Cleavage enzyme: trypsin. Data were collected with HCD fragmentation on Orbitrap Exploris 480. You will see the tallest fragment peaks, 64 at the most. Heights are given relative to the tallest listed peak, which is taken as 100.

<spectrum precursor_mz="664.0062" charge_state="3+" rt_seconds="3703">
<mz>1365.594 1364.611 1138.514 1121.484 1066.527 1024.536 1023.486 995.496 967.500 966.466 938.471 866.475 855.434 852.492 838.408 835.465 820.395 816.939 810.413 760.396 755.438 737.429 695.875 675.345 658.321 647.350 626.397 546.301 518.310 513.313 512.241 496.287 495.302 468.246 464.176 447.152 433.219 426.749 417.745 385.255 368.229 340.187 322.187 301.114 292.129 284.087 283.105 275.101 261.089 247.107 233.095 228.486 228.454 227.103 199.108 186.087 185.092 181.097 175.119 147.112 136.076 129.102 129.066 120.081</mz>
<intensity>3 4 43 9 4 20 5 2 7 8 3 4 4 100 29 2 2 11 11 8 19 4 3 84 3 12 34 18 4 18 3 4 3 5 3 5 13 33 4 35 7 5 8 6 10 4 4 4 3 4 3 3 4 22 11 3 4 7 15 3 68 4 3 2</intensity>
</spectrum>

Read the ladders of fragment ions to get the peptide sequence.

The 3+ precursor ion, m/z 664.0062, has neutral mass 1988.997 Da.

y ions, from the C-terminus, starting at water plus a proton (19.018):
y1 175.119: +156.101 = R
y3 385.255: +210.136 = a mass that would fit L/I + P
y4 513.313: +128.058 = Q
y5 626.397: +113.084 = L/I
y6 755.438: +129.041 = E
y7 852.492: +97.054 = P
y9 1024.536: +172.044 = a mass that would fit D + G
Step from the last y ion to MH+: 965.47 = an unassigned stretch

b ladder from the N-terminus, baseline proton = 1.007:
b? 433.219: +432.212 = an unassigned stretch
b? 546.301: +113.082 = L/I
b? 675.345: +129.044 = E
b? 838.408: +163.063 = Y
b? 966.466: +128.058 = Q
b? 1023.486: +57.020 = G
b? 1138.514: +115.028 = D
b? 1364.611: +226.097 = a mass that would fit E + P

From these steps alone: [432.212]LEYQGDPELQ[210.136]R. Leu and Ile weigh the same, so both are written L.

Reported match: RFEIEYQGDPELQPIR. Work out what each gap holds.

432.212 Da is RFE, whose residues add up to 432.212.
210.136 Da is PI, whose residues add up to 210.137.
Its calculated mass is 1988.996 Da, and the precursor gives 1988.997.

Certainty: high
Matched peaks: {"120.08": "imm F", "136.08": "imm Y", "175.12": "y1", "186.09": "internal-QG", "199.11": "internal-PE-28", "227.10": "internal-PE", "292.13": "internal-YQ", "301.11": "internal-QGD", "340.19": "internal-PEL", "368.23": "y3-17", "385.26": "y3", "417.75": "y7-18^2+", "426.75": "y7^2+", "433.22": "b3", "464.18": "internal-YQGD", "468.25": "internal-PELQ", "495.30": "y4-18", "496.29": "y4-17", "513.31": "y4", "518.31": "a4", "546.30": "b4", "626.40": "y5", "647.35": "a5", "675.35": "b5", "737.43": "y6-18", "755.44": "y6", "810.41": "a6", "820.40": "b6-18", "835.47": "y7-17", "838.41": "b6", "852.49": "y7", "938.47": "a7", "966.47": "b7", "995.50": "p^2+", "1023.49": "b8", "1024.54": "y9", "1121.48": "b9-17", "1138.51": "b9", "1364.61": "b11"}